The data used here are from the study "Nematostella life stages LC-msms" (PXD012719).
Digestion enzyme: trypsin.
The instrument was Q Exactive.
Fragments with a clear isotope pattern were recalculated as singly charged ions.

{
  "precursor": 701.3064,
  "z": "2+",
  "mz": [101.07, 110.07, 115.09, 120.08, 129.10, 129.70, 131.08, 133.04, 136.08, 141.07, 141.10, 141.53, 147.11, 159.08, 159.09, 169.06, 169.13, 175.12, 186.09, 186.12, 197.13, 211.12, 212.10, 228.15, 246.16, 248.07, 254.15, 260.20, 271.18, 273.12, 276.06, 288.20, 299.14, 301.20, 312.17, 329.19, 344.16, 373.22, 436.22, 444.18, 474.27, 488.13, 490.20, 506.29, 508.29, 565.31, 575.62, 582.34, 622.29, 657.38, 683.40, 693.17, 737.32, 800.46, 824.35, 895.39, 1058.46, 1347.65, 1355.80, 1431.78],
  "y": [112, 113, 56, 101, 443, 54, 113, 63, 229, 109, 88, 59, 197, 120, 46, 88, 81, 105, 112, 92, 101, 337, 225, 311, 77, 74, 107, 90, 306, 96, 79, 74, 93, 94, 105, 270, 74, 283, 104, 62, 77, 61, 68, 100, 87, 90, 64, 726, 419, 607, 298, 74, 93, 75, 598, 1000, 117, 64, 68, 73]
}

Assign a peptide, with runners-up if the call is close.
ASANYASDWSSSR, 0.99

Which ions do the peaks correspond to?
175.12 (y1) | 436.22 (y4) | 622.29 (y5) | 737.32 (y6) | 824.35 (y7) | 895.39 (y8) | 1058.46 (y9) | 159.08 (b2) | 344.16 (b4) | 141.07 (b2-H2O) | 212.10 (b3-H2O) | 490.20 (b5-NH3) | 131.08 (a2) | 273.12 (internal SAN) | 136.08 (immonium Y) | 159.09 (immonium W)

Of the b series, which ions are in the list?
b2 and b4.

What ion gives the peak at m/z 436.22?
The peak at m/z 436.22 is assigned to y4, which represents the last 4 residues (SSSR), charge 1+.